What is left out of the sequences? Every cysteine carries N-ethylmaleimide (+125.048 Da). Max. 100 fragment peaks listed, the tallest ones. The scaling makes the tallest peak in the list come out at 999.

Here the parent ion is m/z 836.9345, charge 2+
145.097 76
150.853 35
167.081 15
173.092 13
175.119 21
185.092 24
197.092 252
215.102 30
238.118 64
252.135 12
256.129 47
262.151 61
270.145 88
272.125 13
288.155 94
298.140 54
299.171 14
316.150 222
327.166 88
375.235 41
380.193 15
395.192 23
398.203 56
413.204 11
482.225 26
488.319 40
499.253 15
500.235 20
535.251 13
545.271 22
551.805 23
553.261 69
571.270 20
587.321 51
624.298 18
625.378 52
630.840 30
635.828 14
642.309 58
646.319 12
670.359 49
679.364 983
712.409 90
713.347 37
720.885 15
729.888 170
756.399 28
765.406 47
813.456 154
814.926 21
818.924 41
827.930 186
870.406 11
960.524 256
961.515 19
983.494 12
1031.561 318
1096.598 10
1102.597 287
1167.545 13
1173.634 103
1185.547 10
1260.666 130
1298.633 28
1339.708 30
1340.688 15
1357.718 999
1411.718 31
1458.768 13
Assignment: [+42.0106]-TATPSAAAFTSHLISR
Match confidence: firm
Explained intensity: 96%; Bond coverage: 15 of 15
Labelled peaks:
m/z 1357.718: y13
m/z 679.364: y13++
m/z 1031.561: y9
m/z 1102.597: y10
m/z 960.524: y8
m/z 197.092: b2-H2O
m/z 316.150: b3
m/z 827.930: precursor-H2O++
m/z 729.888: y14++
m/z 813.456: y7
m/z 1260.666: y12
m/z 1173.634: y11
m/z 288.155: a3
m/z 712.409: y6
m/z 327.166: internal-PSAA
m/z 270.145: internal-ATP
m/z 145.097: internal-AT-CO
m/z 553.261: b6-H2O
m/z 238.118: internal-PSA-H2O
m/z 262.151: y2
m/z 642.309: b7
m/z 398.203: internal-PSAAA
m/z 298.140: b3-H2O
m/z 625.378: y5
m/z 587.321: y11++
m/z 670.359: y13-H2O++
m/z 765.406: y15++
m/z 256.129: internal-PSA
m/z 375.235: y3
m/z 488.319: y4
m/z 713.347: b8
m/z 1411.718: b14
m/z 215.102: b2
m/z 1339.708: y13-H2O
m/z 630.840: y12++
m/z 756.399: y15-H2O++
m/z 1298.633: b13
m/z 482.225: b5-H2O
m/z 185.092: internal-PS
m/z 395.192: b4-H2O
m/z 551.805: y10++
m/z 545.271: internal-PSAAAF
m/z 175.119: y1
m/z 571.270: b6
m/z 500.235: b5
m/z 624.298: b7-H2O
m/z 720.885: y14-H2O++
m/z 167.081: internal-PS-H2O
m/z 1340.688: y13-NH3
m/z 173.092: internal-AT
m/z 1167.545: b12-H2O
m/z 1458.768: y14
m/z 252.135: internal-ATP-H2O
m/z 413.204: b4
m/z 1185.547: b12

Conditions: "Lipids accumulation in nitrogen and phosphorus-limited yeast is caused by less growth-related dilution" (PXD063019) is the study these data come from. The study's record names Yarrowia lipolytica and Rhodotorula toruloides. Sample details: strain: IFO0880; material: cells; method: label-free data-dependent acquisition, Orbitrap Fusion Lumos. Protease: trypsin. Tandem mass spectra were obtained by HCD.